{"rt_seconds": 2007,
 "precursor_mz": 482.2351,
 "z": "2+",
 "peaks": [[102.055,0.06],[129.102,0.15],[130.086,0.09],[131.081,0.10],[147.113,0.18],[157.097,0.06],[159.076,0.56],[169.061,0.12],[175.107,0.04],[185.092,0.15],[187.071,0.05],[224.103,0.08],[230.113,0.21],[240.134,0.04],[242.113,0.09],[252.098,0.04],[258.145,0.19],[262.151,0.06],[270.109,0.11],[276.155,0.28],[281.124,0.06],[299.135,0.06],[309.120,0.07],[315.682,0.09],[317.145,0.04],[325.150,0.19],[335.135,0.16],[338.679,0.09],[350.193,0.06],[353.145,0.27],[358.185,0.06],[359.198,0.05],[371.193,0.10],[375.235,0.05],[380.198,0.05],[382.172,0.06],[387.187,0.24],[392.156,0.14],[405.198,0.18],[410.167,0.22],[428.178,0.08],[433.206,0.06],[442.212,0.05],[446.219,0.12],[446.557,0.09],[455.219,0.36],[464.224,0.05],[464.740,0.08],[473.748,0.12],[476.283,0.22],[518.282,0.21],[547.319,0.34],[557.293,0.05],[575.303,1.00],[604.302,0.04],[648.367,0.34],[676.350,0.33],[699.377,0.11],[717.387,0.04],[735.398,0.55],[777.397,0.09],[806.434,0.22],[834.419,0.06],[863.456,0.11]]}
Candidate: EGTTGLEEK, probability 99%
Molecular formula: C39H66N10O18
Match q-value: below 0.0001
Species: Enterocloster hominis
Precursor neutral mass: 962.456 Da
Stretches of unproven order: none
Marked peaks: a1 102.055 | y1-H2O 129.102 | y1-NH3 130.086 | y1 147.113 | a2 159.076 | b2-H2O 169.061 | b2 187.071 | y2-H2O 258.145 | b3-H2O 270.109 | y2 276.155 | internal GTTG 317.145 | y6^2+ 338.679 | y7-H2O^2+ 380.198 | y3-H2O 387.187 | y3 405.198 | b5-H2O 428.178 | y4 518.282 | y5-H2O 557.293 | y5 575.303 | y6 676.350 | y7 777.397 | y8 834.419

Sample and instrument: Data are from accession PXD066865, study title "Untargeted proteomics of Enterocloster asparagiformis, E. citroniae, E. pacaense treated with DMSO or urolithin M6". The sample: material: cell lysate; treatment: vehicle (DMSO); time: 4 h. Digestion protease: trypsin. The mass spectrometer used for acquisition was Orbitrap Fusion.